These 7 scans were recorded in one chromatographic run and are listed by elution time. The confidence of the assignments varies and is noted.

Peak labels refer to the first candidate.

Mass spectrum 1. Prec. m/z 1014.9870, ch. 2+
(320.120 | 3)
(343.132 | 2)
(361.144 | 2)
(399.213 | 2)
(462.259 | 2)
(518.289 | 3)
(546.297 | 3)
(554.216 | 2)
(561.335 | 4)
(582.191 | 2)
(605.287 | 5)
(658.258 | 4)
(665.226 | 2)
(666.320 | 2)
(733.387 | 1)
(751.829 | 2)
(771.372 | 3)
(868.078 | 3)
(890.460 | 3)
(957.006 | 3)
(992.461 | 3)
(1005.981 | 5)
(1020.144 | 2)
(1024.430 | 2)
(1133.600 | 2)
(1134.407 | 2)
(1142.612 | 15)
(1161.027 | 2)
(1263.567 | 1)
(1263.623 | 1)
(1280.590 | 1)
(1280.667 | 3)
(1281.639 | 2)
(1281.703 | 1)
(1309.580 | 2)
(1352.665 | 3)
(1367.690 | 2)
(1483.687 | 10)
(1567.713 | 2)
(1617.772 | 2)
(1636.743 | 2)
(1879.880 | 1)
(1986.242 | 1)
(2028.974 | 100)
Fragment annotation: 2028.974 = p; 1142.612 = y11; 1483.687 = y14; 1005.981 = p-H2O 2+; 561.335 = y5; 320.120 = b3; 546.297 = b5; 462.259 = y4; 1567.713 = b15; 1636.743 = b16-H2O
Proposed sequence: FDGLLSSS(ph)PPNSSVVSSLR, uncertain; else FDGLLSS(ph)SPPNSSVVSSLR, outside chance; else FDGLLS(ph)SSPPNSSVVSSLR, outside chance
Same sequence; the site is what is uncertain.
Observed mass: 2027.959 Da

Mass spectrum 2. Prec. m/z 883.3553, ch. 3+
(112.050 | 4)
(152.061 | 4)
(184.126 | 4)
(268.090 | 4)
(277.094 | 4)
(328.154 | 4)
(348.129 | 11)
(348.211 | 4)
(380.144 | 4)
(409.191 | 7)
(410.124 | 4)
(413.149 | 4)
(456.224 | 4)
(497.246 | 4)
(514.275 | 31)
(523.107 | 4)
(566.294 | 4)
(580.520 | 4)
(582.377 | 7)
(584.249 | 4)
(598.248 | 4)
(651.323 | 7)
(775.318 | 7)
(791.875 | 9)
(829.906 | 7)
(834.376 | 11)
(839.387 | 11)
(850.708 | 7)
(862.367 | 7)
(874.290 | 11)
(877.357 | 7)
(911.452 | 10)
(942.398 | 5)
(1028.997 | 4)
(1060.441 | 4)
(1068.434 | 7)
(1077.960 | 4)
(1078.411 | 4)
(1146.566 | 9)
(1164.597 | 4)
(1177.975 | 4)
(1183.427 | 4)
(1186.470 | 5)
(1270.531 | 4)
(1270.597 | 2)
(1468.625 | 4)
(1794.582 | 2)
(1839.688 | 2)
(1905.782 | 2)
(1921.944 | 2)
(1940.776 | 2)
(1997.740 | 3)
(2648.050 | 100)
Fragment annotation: 514.275 = y5; 874.290 = b7; 911.452 = y8; 651.323 = y6; 850.708 = p-H3PO4 3+; 877.357 = p-H2O 3+; 1068.434 = y19-H2O 2+; 1186.470 = y21 2+; 380.144 = int SYE; 456.224 = y8 2+; 497.246 = y5-NH3; 1060.441 = y9-H2O; 1177.975 = y21-NH3 2+; 1183.427 = b10-H2O; 1997.740 = b17
Proposed sequence: M(ox)EAM(ox)SYEPETNAPSS(ph)PYHPAGNR, uncertain; else M(ox)EAM(ox)SYEPETNAPS(ph)SPYHPAGNR, outside chance
Same sequence; the site is what is uncertain.
Observed mass: 2647.044 Da

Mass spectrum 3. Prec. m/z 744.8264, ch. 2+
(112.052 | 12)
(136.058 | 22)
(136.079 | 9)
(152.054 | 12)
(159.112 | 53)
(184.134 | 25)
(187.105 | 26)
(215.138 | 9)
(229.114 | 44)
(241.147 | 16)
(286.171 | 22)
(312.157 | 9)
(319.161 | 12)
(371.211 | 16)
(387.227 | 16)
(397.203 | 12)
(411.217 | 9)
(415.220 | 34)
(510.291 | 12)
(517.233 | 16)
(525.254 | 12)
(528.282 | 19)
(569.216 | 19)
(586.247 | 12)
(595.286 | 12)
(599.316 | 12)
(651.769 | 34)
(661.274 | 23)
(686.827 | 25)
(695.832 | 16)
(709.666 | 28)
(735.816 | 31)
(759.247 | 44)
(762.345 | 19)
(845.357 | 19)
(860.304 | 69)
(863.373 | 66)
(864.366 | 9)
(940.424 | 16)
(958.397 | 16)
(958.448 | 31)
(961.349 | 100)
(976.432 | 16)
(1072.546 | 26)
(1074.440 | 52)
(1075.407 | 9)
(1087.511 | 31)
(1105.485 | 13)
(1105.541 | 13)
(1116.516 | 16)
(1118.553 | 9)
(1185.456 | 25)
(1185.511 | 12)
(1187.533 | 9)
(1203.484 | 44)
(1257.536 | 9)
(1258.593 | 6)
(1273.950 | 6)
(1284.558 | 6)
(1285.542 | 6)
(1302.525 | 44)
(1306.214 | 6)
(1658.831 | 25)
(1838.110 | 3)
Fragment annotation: 961.349 = y9; 860.304 = y8; 863.373 = y9-H3PO4; 159.112 = a2; 1074.440 = y10; 759.247 = y7; 1203.484 = y11; 1302.525 = y12; 415.220 = b4; 651.769 = y12 2+; 735.816 = p-H2O 2+; 187.105 = b2; 1185.456 = y11-H2O; 661.274 = y7-H3PO4; 286.171 = b3; 695.832 = p-H3PO4 2+; 517.233 = y5-H3PO4; 1105.485 = y11-H3PO4; 319.161 = y3; 397.203 = b4-H2O; 510.291 = b5-H2O; 215.138 = int LT; 1187.533 = b12-H3PO4; 1285.542 = b12; 1284.558 = y12-H2O
Proposed sequence: SVVELTTGSS(ph)EDGK, probable; else SVVELTTGS(ph)SEDGK, outside chance
Same sequence; the site is what is uncertain.
Intensity explained: 55% | Cleavages seen: 8 of 13 | Observed mass: 1487.638 Da | Order taken from the database: S1-V2, G8-E11, G13-K14

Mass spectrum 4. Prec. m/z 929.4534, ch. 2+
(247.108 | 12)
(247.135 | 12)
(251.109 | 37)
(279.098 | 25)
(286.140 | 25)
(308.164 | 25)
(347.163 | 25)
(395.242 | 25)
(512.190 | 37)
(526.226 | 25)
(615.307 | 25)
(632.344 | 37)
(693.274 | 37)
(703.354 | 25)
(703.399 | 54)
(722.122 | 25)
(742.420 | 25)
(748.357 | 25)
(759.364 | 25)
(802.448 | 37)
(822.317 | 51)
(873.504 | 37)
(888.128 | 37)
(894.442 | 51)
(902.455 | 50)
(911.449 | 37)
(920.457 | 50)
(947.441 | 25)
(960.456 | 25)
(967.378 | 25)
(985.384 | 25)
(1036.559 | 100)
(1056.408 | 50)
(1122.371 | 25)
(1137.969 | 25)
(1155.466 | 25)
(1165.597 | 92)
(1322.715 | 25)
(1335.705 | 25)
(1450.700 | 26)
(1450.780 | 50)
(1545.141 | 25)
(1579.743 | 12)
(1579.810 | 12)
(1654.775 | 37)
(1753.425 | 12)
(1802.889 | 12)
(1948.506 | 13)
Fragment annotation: 1036.559 = y10; 1165.597 = y11; 703.399 = y7; 822.317 = b7; 1056.408 = b9; 693.274 = b6; 873.504 = y9; 1654.775 = b15; 279.098 = b2; 286.140 = int DGL; 967.378 = b8-H2O; 985.384 = b8; 1155.466 = b10; 1335.705 = y13; 1579.810 = y15
Proposed sequence: DYEDGLEYAVAESVIGK, probable
Intensity explained: 40% | Cleavages seen: 8 of 16 | Observed mass: 1856.892 Da | Order taken from the database: D1-Y2, E3-D4, G5-L6, A11-I15, G16-K17

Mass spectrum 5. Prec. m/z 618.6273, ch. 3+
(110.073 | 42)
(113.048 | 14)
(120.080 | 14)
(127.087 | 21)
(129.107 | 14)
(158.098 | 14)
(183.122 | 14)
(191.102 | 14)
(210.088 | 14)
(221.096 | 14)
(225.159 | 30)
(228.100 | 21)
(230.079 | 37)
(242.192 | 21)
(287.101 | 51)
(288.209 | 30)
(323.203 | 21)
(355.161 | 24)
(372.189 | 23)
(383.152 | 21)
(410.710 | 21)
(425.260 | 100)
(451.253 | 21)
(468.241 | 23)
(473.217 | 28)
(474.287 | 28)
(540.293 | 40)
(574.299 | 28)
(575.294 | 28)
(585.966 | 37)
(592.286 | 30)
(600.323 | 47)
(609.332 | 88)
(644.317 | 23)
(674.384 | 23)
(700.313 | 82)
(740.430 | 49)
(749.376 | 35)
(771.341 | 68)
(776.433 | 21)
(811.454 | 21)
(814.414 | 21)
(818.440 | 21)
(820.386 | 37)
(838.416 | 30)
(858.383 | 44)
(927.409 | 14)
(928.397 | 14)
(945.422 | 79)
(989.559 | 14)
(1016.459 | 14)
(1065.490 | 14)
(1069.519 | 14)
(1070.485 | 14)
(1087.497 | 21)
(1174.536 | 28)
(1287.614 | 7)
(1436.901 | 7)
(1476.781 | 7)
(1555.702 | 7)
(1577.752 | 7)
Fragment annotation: 425.260 = y3; 700.313 = y5; 945.422 = y8; 740.430 = b8-H3PO4; 858.383 = y7; 110.073 = imm(H); 540.293 = y4; 585.966 = p-H3PO4 3+; 820.386 = b8-H2O; 225.159 = b2-NH3; 838.416 = b8; 473.217 = y8 2+; 1174.536 = y11; 644.317 = y12 2+; 1087.497 = y10; 811.454 = b9-H3PO4; 1016.459 = y9; 927.409 = y8-H2O; 928.397 = y8-NH3; 1065.490 = b11-H2O; 1070.485 = y10-NH3; 1287.614 = y12
Proposed sequence: KLS(ph)SALSAASSAC(cam)DHIR, favoured; else KLSS(ph)ALSAASSAC(cam)DHIR, outside chance
Same sequence; the site is what is uncertain.
Observed mass: 1852.860 Da

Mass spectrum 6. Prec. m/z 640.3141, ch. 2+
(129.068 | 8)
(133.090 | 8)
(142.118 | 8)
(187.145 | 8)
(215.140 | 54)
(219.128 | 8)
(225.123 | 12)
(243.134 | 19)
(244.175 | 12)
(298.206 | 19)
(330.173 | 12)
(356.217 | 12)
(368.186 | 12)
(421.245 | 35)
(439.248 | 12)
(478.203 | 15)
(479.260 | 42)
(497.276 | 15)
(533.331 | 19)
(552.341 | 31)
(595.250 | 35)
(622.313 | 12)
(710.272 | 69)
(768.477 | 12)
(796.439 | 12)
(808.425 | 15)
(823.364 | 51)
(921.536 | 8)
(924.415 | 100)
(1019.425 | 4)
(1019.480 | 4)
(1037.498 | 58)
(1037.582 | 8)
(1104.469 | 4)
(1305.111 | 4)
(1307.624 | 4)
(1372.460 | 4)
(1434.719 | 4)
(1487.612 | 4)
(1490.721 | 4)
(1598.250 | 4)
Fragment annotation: 924.415 = y8; 710.272 = y6; 1037.498 = y9; 215.140 = a2; 823.364 = y7; 595.250 = y5; 552.341 = b5-H2O; 243.134 = b2; 497.276 = y5-H3PO4; 225.123 = b2-H2O; 356.217 = b3; 439.248 = b4-H2O; 1019.480 = y9-H2O
Proposed sequence: EIITLDPSS(ph)PK, favoured; else EIITLDPS(ph)SPK, outside chance
Same sequence; the site is what is uncertain.
Observed mass: 1278.614 Da

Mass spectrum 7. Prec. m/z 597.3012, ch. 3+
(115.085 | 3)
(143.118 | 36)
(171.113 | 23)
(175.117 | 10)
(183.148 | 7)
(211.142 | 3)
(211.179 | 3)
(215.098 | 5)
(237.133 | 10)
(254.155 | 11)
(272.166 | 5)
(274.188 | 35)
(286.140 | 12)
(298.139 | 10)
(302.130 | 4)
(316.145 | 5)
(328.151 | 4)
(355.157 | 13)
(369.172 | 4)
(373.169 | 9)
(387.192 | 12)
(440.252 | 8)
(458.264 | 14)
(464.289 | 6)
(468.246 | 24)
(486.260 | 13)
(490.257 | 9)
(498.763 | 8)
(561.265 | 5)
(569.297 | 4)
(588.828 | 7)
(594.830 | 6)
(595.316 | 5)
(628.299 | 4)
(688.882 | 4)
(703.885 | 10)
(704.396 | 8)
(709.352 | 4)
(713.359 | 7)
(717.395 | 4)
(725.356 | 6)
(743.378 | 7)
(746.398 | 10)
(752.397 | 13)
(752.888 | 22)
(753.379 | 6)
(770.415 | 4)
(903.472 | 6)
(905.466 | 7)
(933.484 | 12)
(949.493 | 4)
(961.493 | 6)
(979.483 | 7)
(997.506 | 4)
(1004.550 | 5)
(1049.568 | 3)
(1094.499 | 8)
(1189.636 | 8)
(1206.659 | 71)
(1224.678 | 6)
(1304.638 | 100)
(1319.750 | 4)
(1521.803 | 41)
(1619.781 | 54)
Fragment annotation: 1304.638 = y11; 1206.659 = y11-H3PO4; 1619.781 = y14; 1521.803 = y14-H3PO4; 143.118 = a2; 274.188 = y2; 468.246 = b5-H2O; 171.113 = b2; 752.888 = y13 2+; 458.264 = a5; 355.157 = b4-H2O; 486.260 = b5; 286.140 = b3; 175.117 = y1; 703.885 = y13-H3PO4 2+; 373.169 = b4; 490.257 = y4; 1094.499 = y9; 498.763 = y9-H3PO4 2+; 743.378 = y7-H3PO4; 183.148 = int LP-CO; 709.352 = y12 2+; 1319.750 = y12-H3PO4; 211.142 = int LP
Proposed sequence: AVDSLPLPRPSS(ph)SEVR, uncertain; else AVDSLPLPRPS(ph)SSEVR, uncertain; else AVDSLPLPRPSSS(ph)EVR, outside chance
Same sequence; the site is what is uncertain.
Observed mass: 1788.882 Da

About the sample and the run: The sample is from Arabidopsis thaliana. Phosphopeptide-enriched protein digests from Arabidopsis plants analysed by LC-MS/MS on a TripleTOF 5600. Protein digestion was performed with trypsin. Note that the instrument was TripleTOF 5600.